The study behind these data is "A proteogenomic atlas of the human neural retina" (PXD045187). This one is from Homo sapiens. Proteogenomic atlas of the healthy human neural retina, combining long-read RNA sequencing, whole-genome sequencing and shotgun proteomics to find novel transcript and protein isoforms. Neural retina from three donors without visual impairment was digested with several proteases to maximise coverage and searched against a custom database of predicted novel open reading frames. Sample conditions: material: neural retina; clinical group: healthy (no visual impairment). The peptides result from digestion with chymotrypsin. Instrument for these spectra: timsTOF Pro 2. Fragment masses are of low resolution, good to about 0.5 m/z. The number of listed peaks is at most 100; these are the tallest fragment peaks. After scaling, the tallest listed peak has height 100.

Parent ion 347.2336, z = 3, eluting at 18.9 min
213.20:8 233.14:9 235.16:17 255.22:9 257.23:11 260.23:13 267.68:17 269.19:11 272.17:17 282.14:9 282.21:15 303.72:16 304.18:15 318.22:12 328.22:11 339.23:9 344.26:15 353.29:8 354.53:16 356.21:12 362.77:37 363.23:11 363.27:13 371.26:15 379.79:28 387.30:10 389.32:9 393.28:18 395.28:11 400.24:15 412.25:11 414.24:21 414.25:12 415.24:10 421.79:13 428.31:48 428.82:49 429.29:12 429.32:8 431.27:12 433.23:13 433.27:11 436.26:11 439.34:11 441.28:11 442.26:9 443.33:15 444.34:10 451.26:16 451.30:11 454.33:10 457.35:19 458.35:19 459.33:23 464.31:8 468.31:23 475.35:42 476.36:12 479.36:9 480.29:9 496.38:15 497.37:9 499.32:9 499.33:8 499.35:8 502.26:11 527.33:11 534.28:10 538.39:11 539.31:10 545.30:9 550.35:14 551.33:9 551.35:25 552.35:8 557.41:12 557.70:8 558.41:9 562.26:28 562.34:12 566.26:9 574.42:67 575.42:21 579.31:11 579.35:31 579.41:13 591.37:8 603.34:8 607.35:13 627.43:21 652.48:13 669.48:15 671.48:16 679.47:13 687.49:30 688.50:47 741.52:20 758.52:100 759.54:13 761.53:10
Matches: {"IAPALVSKKL": 0.99}
Formula: C49H90N12O12
Cleavages seen: 7 of 9
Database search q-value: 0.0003
Precursor neutral mass: 1038.679 Da
Order not shown by the fragments: I1-A2, K9-L10
Peak labels:
- 260.23: y2
- 282.21: b3
- 344.26: y6++
- 353.29: b4
- 379.79: y7++
- 428.31: y8++
- 475.35: y4
- 476.36: y4 iso1
- 574.42: y5
- 575.42: y5 iso1
- 652.48: b7
- 687.49: y6
- 758.52: y7
- 759.54: y7 iso1